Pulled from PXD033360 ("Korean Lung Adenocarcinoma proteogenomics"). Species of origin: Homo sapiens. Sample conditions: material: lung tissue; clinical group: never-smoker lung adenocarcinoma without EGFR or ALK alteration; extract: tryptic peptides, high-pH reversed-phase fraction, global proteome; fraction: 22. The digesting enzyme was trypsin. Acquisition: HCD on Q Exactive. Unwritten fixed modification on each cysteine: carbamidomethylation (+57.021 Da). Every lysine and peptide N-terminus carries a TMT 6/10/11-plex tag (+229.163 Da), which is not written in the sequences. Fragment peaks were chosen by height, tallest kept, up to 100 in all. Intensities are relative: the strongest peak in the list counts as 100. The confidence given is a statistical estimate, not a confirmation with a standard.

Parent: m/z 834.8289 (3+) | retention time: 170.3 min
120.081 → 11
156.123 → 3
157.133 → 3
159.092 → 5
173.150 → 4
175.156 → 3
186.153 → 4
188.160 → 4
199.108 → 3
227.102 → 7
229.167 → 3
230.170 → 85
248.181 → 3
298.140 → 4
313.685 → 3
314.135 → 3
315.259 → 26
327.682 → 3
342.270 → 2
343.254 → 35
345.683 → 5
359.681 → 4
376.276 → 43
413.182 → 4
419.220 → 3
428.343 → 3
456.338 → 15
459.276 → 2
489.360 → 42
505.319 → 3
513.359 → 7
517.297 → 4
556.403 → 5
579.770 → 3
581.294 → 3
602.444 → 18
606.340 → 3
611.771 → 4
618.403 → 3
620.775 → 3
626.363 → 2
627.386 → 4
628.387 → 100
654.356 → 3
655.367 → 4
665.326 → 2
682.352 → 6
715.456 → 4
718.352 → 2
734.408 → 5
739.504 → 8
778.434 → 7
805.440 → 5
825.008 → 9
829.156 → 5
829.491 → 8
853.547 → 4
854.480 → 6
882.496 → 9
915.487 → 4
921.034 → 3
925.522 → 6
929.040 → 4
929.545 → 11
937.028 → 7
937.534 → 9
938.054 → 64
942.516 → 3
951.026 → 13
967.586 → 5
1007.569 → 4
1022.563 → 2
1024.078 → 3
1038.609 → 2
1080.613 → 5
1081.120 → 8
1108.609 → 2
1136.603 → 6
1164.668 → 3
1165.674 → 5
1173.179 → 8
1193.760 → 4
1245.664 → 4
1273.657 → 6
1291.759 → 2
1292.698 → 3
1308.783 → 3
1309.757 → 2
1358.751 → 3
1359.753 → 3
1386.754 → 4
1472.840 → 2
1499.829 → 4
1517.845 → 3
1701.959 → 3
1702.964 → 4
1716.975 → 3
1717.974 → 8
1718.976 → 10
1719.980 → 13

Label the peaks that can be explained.
| m/z | ion |
|---|---|
| 199.108 | int PE-CO |
| 227.102 | int PE |
| 230.170 | tag ion |
| 298.140 | int PEA |
| 315.259 | a_1 |
| 343.254 | b_1 |
| 376.276 | y_1 |
| 428.343 | a_2 |
| 456.338 | b_2 |
| 489.360 | y_2 |
| 513.359 | b_3 |
| 602.444 | y_3 |
| 628.387 | b_4 |
| 655.367 | b_10^2+ |
| 682.352 | int PEALRD |
| 739.504 | y_4 |
| 825.008 | y_12^2+ |
| 829.156 | precursor-NH3^3+ |
| 829.491 | precursor-NH3^3+ M+1 |
| 853.547 | y_5 |
| 854.480 | b_6 |
| 882.496 | b_14^2+ |
| 925.522 | b_7 |
| 929.040 | y_14-H2O^2+ |
| 929.545 | y_14-NH3^2+ |
| 938.054 | y_14^2+ |
| 942.516 | b_15-NH3^2+ |
| 951.026 | b_15^2+ |
| 967.586 | y_6 |
| 1007.569 | b_16^2+ |
| 1024.078 | y_16^2+ |
| 1038.609 | b_8 |
| 1080.613 | y_17^2+ |
| 1081.120 | y_17^2+ M+1 |
| 1193.760 | y_8 |
| 1291.759 | y_9-NH3 |
| 1292.698 | b_10-NH3 |
| 1308.783 | y_9 |

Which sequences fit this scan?
ILGDPEALRDLLNNHILK
How sure: almost certain

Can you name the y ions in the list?
y1, y2, y3, y4, y5, y6, y8, y9, y12, y14, y16 and y17.